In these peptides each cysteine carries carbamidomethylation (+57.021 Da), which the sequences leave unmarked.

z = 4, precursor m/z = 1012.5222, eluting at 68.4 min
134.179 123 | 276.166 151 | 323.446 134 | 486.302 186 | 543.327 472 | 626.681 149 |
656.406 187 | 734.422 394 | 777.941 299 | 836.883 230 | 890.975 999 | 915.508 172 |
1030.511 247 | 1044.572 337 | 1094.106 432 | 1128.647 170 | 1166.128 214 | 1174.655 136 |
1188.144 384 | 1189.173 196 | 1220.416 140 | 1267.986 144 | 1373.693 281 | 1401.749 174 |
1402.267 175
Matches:
1. RRETEALLQSIGISPEPPLVSTPSDAGSQDSGDLGPLTR: highly likely
Modifications: none
Elemental formula: C171H284N50O63
Monoisotopic mass: 4046.0556 Da
Precursor mass error: +1.0 ppm
Bonds covered: 13 of 38
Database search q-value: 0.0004
Identified fragments: {"y2": 276.166, "y4": 486.302, "y5": 543.327, "b17+++": 626.681, "y6": 656.406, "b13++": 734.422, "b14++": 777.941, "y17++": 836.883, "b16++": 890.975, "y10": 1030.511, "b19++": 1044.572, "b20++": 1094.106, "b22++": 1188.144, "b27++": 1401.749}

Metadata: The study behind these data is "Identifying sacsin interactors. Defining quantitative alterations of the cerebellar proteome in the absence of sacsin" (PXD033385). Species in the dataset: Homo sapiens and Mus musculus. The sample: strain: C57BL/6; material: cerebellum; genotype: wild type; extract: whole tissue lysate (8 M urea); method: Orbitrap Exploris 480. The proteins had been digested by trypsin. Fragmentation type: HCD.